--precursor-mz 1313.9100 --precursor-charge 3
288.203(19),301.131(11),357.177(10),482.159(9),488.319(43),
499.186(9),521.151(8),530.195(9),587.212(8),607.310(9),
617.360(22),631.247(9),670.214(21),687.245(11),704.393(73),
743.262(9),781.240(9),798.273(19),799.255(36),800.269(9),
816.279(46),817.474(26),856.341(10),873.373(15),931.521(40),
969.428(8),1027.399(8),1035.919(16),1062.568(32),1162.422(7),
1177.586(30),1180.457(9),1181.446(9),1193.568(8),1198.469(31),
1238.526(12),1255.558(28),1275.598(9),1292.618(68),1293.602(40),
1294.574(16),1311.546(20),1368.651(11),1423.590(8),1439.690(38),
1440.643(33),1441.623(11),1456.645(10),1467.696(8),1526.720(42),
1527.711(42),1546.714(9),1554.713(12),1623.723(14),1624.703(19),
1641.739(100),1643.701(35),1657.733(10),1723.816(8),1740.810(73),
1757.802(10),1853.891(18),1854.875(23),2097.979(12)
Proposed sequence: DNGPDGMEPEGVIESNW[Oxidation]NEIVDSFDDMNLSESLLR (confidence 0.99)
Mods: oxidation on W17 | Molecular formula: C165H251N43O65S2 | Calculated mass: 3938.7099 Da | Intensity explained: 69% | Cleavages seen: 19 of 34 | Order not shown by the fragments: D1-D5, G6-M7, P9-V12, E14-E19, S32-L33, L34-R35
Ions assigned: 1641.739 (y14), 704.393 (y6), 1740.810 (y15), 1292.618 (y11), 816.279 (b8), 488.319 (y4), 1527.711 (y13 13C), 1526.720 (y13), 931.521 (y8), 1439.690 (y12), 799.255 (b8-NH3), 1062.568 (y9), 1198.469 (b12), 1177.586 (y10), 817.474 (y7), 617.360 (y5), 670.214 (b7-NH3), 1311.546 (b13), 798.273 (b8-H2O), 288.203 (y2), 1624.703 (y14-NH3), 1853.891 (y16), 1623.723 (y14-H2O), 687.245 (b7), 357.177 (NEI internal), 499.186 (b5), 1275.598 (y11-NH3), 482.159 (b5-NH3), 1180.457 (b12-H2O), 1181.446 (b12-NH3), 530.195 (PDGME internal), 1423.590 (b14-NH3)

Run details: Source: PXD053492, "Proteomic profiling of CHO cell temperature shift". Sample species: Cricetulus griseus. Sample details: strain: CHO-K1 (monoclonal antibody producing); material: cells; medium: SFM-II; treatment: temperature shift to 31 °C. Proteins were subjected to digestion with trypsin. The peptide ions were fragmented by HCD; the mass spectrometer was Orbitrap Eclipse.